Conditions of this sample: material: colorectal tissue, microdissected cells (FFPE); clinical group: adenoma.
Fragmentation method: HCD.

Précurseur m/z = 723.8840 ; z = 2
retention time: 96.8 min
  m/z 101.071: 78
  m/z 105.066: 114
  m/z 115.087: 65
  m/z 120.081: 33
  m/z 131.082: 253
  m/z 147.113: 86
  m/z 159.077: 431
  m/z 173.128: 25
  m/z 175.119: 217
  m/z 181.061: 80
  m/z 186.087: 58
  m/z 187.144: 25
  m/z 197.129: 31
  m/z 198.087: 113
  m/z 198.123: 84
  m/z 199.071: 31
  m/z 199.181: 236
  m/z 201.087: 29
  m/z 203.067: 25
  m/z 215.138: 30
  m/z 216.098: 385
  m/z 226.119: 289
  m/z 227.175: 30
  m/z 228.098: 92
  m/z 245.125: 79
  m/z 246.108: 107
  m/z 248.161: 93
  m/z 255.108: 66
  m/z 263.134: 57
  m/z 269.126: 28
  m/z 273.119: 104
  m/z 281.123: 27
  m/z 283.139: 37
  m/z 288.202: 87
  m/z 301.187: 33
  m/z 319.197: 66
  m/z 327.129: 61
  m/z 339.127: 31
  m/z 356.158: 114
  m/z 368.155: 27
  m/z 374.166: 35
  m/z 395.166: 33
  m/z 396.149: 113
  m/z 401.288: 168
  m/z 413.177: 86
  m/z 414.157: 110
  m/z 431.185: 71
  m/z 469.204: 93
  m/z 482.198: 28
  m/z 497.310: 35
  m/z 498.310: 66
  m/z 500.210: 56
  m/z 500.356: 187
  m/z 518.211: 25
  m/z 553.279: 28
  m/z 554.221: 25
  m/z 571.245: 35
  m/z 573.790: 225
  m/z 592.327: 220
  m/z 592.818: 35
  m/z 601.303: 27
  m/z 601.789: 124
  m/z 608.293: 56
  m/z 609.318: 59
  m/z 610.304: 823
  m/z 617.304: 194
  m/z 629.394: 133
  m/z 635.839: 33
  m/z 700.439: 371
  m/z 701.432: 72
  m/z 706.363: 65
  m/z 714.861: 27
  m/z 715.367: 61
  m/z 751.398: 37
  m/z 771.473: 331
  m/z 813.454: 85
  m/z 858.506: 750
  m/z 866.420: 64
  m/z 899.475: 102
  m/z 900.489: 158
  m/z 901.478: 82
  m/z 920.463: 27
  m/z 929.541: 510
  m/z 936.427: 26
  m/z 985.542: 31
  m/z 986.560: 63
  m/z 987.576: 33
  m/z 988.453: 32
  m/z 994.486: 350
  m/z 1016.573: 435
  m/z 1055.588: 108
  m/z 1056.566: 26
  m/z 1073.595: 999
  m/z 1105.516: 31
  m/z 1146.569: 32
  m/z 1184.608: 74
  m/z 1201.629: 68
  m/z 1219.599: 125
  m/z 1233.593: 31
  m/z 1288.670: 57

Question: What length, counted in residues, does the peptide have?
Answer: 15 residues.

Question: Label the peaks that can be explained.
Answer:
immonium Q	101.07
a2	131.08
b2	159.08
y1	175.12
internal QG	186.09
internal SQ-18	198.09
internal LL-28	199.18
internal AE	201.09
internal SQ	216.10
internal LL	227.18
b3-18	228.10
b3	246.11
internal SQG-18	255.11
internal SQG	273.12
y2	288.20
b4-18	356.16
b4	374.17
y3	401.29
b5-18	413.18
b5	431.19
b6-18	500.21
y4	500.36
b7-18	571.25
y12-18(2+)	592.33
y12-17(2+)	592.82
y5	629.39
y13-18(2+)	635.84
y6	700.44
precursor-17(2+)	715.37
y7	771.47
y8	858.51
y9	929.54
y10	1016.57
y11-18	1055.59
y11-17	1056.57
y11	1073.60

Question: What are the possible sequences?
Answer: SASQGSASAAEVLLR [0.99]